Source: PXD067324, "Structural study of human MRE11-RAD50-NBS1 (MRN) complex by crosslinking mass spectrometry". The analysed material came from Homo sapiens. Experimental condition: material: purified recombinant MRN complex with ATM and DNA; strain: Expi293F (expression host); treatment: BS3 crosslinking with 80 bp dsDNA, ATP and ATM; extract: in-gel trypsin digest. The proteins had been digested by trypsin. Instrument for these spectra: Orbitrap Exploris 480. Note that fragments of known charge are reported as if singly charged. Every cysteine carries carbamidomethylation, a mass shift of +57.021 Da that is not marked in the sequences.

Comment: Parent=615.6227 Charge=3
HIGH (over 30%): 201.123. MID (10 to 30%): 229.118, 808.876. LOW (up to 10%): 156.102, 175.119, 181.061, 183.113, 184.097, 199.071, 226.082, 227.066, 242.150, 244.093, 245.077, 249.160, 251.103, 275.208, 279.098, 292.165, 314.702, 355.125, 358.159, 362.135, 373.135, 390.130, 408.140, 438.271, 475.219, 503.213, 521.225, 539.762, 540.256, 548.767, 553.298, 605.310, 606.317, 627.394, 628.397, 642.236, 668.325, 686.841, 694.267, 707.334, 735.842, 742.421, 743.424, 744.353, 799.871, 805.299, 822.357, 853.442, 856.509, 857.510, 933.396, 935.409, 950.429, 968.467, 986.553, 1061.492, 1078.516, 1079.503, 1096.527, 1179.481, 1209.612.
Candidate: DIEN(deam)YIQDGKDDYKK - confident, 99%
Calculated monoisotopic mass: 1843.8476 Da; Precursor error: -0.7 ppm; Protein: DNA repair protein RAD50 (RAD50, Q92878); Protein positions: 960-974; Measured neutral mass: 1843.846 Da
Marked peaks: 275.21 y2, 438.27 y3, 553.30 y4, 668.33 y5, 853.44 y7, 968.47 y8, 1096.53 y9, 548.77 y9++, 1209.61 y10, 605.31 y10++, 686.84 y11++, 744.35 y12++, 808.88 y13++, 229.12 b2, 358.16 b3, 1078.52 y9-H2O, 1079.50 y9-NH3, 539.76 y9-H2O++, 540.26 y9-NH3++, 735.84 y12-NH3++, 799.87 y13-H2O++, 201.12 a2, 227.07 int. EN(deam)-H2O, 242.15 int. IQ, 244.09 int. QD, 245.08 int. EN(deam), 251.10 int. N(deam)Y-CO, 279.10 int. N(deam)Y, 292.17 int. YK, 390.13 int. EN(deam)Y-H2O, 408.14 int. EN(deam)Y, 521.23 int. IEN(deam)Y